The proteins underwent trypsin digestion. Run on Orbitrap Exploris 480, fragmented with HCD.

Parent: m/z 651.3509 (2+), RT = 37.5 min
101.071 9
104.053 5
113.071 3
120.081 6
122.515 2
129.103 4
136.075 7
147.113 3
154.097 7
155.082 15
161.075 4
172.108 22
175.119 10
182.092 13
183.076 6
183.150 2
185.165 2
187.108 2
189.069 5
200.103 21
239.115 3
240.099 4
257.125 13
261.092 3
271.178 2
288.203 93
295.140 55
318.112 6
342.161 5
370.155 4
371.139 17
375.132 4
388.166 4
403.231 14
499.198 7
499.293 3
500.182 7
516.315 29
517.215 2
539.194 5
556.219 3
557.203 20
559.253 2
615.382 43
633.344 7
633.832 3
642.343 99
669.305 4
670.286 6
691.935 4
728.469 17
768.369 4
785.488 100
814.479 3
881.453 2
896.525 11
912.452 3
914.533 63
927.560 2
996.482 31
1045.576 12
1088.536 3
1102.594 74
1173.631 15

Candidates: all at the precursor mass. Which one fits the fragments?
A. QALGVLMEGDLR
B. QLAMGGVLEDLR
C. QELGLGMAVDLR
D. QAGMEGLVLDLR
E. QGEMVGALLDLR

D, QAGMEGLVLDLR.

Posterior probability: 99%
Ions assigned: 175.119: y1 | 288.203: y2 | 403.231: y3 | 516.315: y4 | 615.382: y5 | 728.469: y6 | 785.488: y7 | 914.533: y8 | 1045.576: y9 | 1102.594: y10 | 1173.631: y11 | 200.103: b2 | 257.125: b3 | 388.166: b4 | 271.178: y2-NH3 | 499.293: y4-NH3 | 896.525: y8-H2O | 182.092: b2-H2O | 183.076: b2-NH3 | 239.115: b3-H2O | 240.099: b3-NH3 | 370.155: b4-H2O | 371.139: b4-NH3 | 499.198: b5-H2O | 500.182: b5-NH3 | 556.219: b6-H2O | 557.203: b6-NH3 | 669.305: b7-H2O | 670.286: b7-NH3 | 768.369: b8-H2O | 881.453: b9-H2O | 996.482: b10-H2O | 101.071: a1 | 172.108: a2 | 642.343: prec-H2O 2+ | 161.075: int(GM-CO) | 189.069: int(GM) | 261.092: int(ME) | 318.112: int(GME) | 375.132: int(GMEG) | 104.053: imm. M